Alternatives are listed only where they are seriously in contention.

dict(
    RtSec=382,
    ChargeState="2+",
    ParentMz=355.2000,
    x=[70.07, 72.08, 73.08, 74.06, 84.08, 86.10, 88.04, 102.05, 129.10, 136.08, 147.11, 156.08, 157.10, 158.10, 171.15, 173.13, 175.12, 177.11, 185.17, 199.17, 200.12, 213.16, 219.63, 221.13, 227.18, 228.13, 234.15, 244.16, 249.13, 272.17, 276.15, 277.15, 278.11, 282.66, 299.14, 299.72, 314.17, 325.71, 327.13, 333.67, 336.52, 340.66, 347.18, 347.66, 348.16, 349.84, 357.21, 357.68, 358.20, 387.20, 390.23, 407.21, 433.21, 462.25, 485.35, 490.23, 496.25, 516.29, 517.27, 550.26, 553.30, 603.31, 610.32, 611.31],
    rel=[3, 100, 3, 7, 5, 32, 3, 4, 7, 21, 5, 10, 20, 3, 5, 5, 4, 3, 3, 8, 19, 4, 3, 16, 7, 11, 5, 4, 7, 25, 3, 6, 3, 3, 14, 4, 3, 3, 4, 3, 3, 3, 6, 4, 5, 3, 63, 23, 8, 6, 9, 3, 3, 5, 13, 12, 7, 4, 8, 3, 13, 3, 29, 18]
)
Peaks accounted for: 72.08: imm. V, 73.08: imm. V M+1, 84.08: imm. K-17, 129.10: a2, 136.08: imm. Y, 147.11: y1, 157.10: b2, 234.15: y2, 277.15: y5(2+), 278.11: internal GYG, 390.23: y4, 553.30: y5, 610.32: y6
Best hit: VGYGVSK, 0.90
Modifications: none
Calculated monoisotopic mass: 708.3806 Da
Error: +6.8 ppm
Cleavages seen: 5 of 6
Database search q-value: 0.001
From protein: Small ribosomal subunit protein uS5 (rpsE, G4STK1)
Taxon: Methylotuvimicrobium alcaliphilum

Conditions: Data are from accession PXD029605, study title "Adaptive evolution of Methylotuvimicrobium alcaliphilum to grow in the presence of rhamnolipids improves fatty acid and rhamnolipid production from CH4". The sample under study is from Methylotuvimicrobium alcaliphilum 20Z. The sample: material: cells; medium: Pi medium with methane. Enzymatic digestion was performed using trypsin. Recorded on 6550 iFunnel Q-TOF LC/MS.